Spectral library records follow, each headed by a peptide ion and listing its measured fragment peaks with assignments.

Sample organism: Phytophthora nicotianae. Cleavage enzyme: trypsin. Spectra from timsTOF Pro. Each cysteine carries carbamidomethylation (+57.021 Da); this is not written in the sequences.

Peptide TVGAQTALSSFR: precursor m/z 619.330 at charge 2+
258.150 2% b3
409.223 6% y3
412.231 2%
429.216 3%
439.244 2%
496.254 14% y4
507.252 2%
541.292 2%
609.341 15% y5
610.335 2% parent-H2O++
611.333 4%
648.374 5%
680.378 24% y6
691.295 2%
696.373 3%
724.397 2% b8-H2O
737.382 3%
742.399 3%
781.427 66% y7
787.445 3%
890.448 3%
891.484 6% y8-H2O
892.457 2% y8-NH3
893.492 7%
896.412 2%
909.485 37% y8
923.451 6%
962.514 2% y9-H2O
980.522 11% y9
993.560 2%
1009.472 2%
1019.508 14%
1026.542 2%
1037.543 100% y10
1175.613 4%
1183.625 3%
1220.655 6%
1237.659 33% parent
1460.698 2%
2074.476 2%
Confidence in the match: 99%

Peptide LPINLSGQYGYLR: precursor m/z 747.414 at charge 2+
438.272 3% b4
551.356 2% b5
671.366 2%
682.361 1% y12-NH3++
691.371 1%
738.408 1% parent-H2O++
799.412 1% y6
856.430 5% y7
943.470 12% y8
1056.547 2% y9
1170.598 7% y10
1214.515 1%
1283.685 4% y11
1294.653 1%
1380.759 23%
1448.817 1%
1476.794 6%
1493.818 100% parent
Confidence in the match: 99%

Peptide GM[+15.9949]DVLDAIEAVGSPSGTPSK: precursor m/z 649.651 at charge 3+
331.200 4% y3
419.170 4%
429.201 4% int. DAIE
500.238 3%
504.250 3% a5
532.238 5% b5
542.284 3%
576.307 3% y6
616.286 5%
620.230 3%
632.225 4%
647.270 10% b6
654.315 4% b7-CH4SO
673.354 32% y7
718.309 18% b7
740.328 3%
760.387 15% y8
762.394 5%
775.340 3%
799.398 9% y9-H2O
813.384 5% b8-H2O
817.410 100% y9
831.397 23% b8
898.466 6% y10-H2O
916.474 14% y10
960.441 20% b9
987.513 10% y11
1031.478 36% b10
1033.474 4%
1116.563 11% y12
1132.554 5%
1188.570 3%
1237.455 4%
1253.479 3%
1298.454 6%
1399.594 3%
1529.786 3%
1620.838 3%
1834.796 5%
1929.932 5%
Confidence in the match: 99%

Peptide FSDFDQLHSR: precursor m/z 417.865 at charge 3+
235.110 2% b2
362.206 3%
363.216 2%
378.128 3% int. DFD
382.185 2% y3-NH3
399.211 10% y3
465.169 2%
476.293 6%
498.283 3%
506.194 3%
512.295 13% y4
513.306 2%
522.276 4%
532.311 14%
533.314 48%
552.759 4% y9++
593.224 2%
613.350 3%
615.375 6%
623.331 8% y5-NH3
631.378 10%
632.384 46%
633.385 100%
640.353 18% y5
666.348 3%
678.328 2%
723.372 14%
727.400 4%
737.371 2% y6-H2O
738.359 10% y6-NH3
746.471 5%
755.381 37% y6
765.375 4%
902.453 21% y7
912.419 2%
999.543 4%
1001.456 3%
1017.483 14% y8
1086.501 4% y9-H2O
1105.510 16%
Confidence in the match: 99%

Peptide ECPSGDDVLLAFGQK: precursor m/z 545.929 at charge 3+
332.193 4% y3
357.142 8% int. PSGD
415.191 3%
443.174 4%
462.241 4% y4-NH3
472.169 38% int. PSGDD
479.263 33% y4
487.192 6%
517.185 4%
528.260 5%
550.299 65% y5
556.253 8%
571.238 13% int. PSGDDV
628.204 5% b6-H2O
646.219 6% b6
646.356 4% y6-NH3
661.387 9%
663.386 100% y6
665.339 5% y13-NH3++
674.356 4%
684.322 10%
743.235 11% b7-H2O
759.442 4% y7-NH3
761.240 47% b7
761.439 4%
776.468 69% y7
814.306 4%
832.315 9% a8
842.301 14% b8-H2O
847.481 4%
860.313 65% b8
869.441 4%
875.545 5% y8
886.386 3%
918.514 6%
955.389 5% b9-H2O
973.396 15% b9
1090.468 7%
1346.701 18% y13
1768.756 4%
Confidence in the match: 99%

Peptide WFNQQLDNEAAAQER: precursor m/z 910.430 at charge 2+
334.165 2%
432.225 2% y3
503.261 3% y4
574.297 2% y5
576.255 1% b4
645.331 2% y6
670.280 1%
704.310 3% b5
735.338 1% y13-NH3++
740.872 1%
744.352 2%
774.373 2% y7
817.399 2% b6
888.426 3% y8
901.413 1% parent-H2O++
912.933 2%
1003.448 4% y9
1116.536 4% y10
1244.590 4% y11
1372.652 1% y12
1486.689 2% y13
1802.817 10%
1819.843 100% parent
Confidence in the match: 99%